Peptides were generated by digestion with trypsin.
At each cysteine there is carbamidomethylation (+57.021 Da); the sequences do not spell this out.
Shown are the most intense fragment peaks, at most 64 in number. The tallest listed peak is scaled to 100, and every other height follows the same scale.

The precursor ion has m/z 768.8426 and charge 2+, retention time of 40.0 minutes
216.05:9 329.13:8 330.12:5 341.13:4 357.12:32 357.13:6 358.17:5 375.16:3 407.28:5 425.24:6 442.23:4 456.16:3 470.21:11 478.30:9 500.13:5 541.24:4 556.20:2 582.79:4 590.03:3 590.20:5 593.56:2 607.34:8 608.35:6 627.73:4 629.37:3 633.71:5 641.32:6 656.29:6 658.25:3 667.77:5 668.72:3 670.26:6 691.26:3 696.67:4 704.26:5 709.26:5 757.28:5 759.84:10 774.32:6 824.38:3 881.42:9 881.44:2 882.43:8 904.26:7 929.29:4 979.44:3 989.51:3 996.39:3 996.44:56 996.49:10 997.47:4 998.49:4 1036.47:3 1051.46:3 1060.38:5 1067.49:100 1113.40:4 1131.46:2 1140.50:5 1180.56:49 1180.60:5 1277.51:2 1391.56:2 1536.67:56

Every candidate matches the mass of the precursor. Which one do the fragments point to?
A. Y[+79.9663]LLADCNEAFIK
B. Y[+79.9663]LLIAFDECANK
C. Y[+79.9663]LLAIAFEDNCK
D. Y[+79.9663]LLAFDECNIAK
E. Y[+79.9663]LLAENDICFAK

Candidate A. Matched b and y ion counts: 10 for A, 4 for B, 6 for C, 6 for D and 6 for E.

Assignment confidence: 99%
Ions assigned: {"y4": 478.30, "y5 +E": 607.34, "y7 +CN": 881.42, "y8 +D": 996.44, "y9 +A": 1067.49, "y10 +L": 1180.56, "b2 +Y[+79.9663]L": 357.12, "b3 +L": 470.21, "b4 +A": 541.24, "b10": 1277.51, "b9-NH3": 1113.40, "a1": 216.05, "prec-H2O 2+": 759.84, "prec": 1536.67}